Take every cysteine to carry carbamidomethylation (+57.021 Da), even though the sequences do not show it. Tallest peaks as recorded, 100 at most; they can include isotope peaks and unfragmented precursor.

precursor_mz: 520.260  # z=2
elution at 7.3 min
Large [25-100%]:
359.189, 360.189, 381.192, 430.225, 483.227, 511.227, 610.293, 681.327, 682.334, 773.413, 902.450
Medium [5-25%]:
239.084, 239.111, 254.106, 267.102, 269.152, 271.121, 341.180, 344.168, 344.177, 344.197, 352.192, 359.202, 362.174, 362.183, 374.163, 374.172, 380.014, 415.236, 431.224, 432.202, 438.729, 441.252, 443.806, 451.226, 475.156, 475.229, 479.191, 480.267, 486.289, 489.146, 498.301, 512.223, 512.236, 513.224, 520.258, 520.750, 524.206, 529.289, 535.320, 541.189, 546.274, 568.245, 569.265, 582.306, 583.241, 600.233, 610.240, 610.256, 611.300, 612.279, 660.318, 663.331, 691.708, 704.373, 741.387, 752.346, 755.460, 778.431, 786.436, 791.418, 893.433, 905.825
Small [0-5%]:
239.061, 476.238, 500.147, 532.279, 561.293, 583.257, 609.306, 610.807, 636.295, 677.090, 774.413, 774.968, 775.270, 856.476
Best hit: HEIMVAPDK (99%)
PTMs: none
Chemical formula: C45H74N12O14S
Measured neutral mass: 1038.505 Da
Peak identities: a2 at 239.111, b2 at 267.102, y3-H2O at 341.180, internal IMV at 344.197, a3 at 352.192, y3 at 359.189, y3 M+1 at 360.189, b3-H2O at 362.183, internal EIM at 374.172, y4 at 430.225, b4 at 511.227, p(2+) at 520.258, y5 at 529.289, b5 at 610.293, b5 M+1 at 611.300, y6 at 660.318, b6-H2O at 663.331, b6 at 681.327, b6 M+1 at 682.334, y7 at 773.413, y7 M+1 at 774.413, y8 at 902.450

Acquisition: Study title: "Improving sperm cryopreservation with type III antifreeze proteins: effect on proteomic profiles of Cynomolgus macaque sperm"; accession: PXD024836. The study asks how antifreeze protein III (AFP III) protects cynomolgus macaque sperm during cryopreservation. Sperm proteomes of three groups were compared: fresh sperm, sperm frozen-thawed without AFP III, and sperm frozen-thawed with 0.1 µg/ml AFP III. The sample: organism: Macaca fascicularis; material: sperm. For digestion, trypsin was used. Source instrument: timsTOF Pro.